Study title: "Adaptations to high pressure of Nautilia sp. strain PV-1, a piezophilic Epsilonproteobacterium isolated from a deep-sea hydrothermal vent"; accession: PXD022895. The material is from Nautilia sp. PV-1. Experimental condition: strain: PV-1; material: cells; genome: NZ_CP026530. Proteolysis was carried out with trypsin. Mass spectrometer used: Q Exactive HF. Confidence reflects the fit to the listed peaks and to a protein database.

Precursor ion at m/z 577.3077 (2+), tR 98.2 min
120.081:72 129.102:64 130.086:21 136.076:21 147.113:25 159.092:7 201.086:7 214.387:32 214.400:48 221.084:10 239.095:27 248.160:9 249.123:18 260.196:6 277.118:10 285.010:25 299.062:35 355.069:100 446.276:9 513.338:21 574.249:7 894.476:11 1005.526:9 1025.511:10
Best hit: KMAVDYWLK
Confidence: 0.99
Lower-ranked matches: none close
Mods: none; Chemical formula: C55H84N12O13S; Theoretical neutral mass: 1152.6002 Da; Precursor error: +0.6 ppm; Intensity explained: 29%; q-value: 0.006; Source protein: peptidylprolyl isomerase (NAMH_0627, B9L8T5); Residues: 111-119; Stretches of unproven order: A3-Y6
Identified fragments: 129.102 y1-H2O; 130.086 y1-NH3; 136.076 Imm-Y; 147.113 y1; 159.092 Imm-W; 260.196 y2; 446.276 y3; 894.476 y7; 1025.511 y8